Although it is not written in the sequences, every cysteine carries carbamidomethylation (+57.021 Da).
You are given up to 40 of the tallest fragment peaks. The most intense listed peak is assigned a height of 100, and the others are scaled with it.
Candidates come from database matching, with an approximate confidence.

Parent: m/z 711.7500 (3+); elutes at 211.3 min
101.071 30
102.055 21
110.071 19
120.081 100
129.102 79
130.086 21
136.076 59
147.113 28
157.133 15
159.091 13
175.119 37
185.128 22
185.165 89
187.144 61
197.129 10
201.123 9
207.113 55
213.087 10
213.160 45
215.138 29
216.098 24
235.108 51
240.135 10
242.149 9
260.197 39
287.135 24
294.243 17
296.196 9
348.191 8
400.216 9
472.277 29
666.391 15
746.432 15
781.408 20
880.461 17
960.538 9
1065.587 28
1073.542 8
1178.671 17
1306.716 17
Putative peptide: VLTLSQAIQLGKVDFASTLK selected as M+1
Match confidence: strong, 90%
Modified residues: none | Chemical formula: C97H166N24O29 | Calculated mass: 2131.2253 Da | Bonds covered: 9 of 19 | Protein: Microtubule-actin cross-linking factor 1, isoforms 1/2/3/4/5 (MACF1, Q9UPN3) | Location: 2668-2687 | Organism: Homo sapiens | Order not fixed by the main ion series: V1-L2, T3-I8, G11-K12, F15-T18
Annotated peaks: Imm-F (120.081), a2 (185.165), y1-18 (129.102), internal LT-28 (187.144), b2 (213.160), y2 (260.197), Imm-Q (101.071), internal LT (215.138), y1 (147.113), y10 (1065.587), internal SQA (287.135), internal SQ (216.098), internal AI (185.128), y1-17 (130.086), y7 (781.408), y11 (1178.671), y8 (880.461), y12 (1306.716), y6 (666.391), internal AI-28 (157.133), internal LT-18 (197.129), internal LS (201.123), internal LSQA (400.216), internal IQ (242.149), b3-18 (296.196), y18^2+ (960.538)

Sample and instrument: Sample organism: Homo sapiens. Conditions of this sample: strain: HUVEC (primary human umbilical vein endothelial cells); material: endothelial cells; treatment: interleukin 1-beta; extract: nuclear protein fraction; method: label-free DDA, Q Exactive. Digestion: trypsin. MS2 fragmentation method: HCD.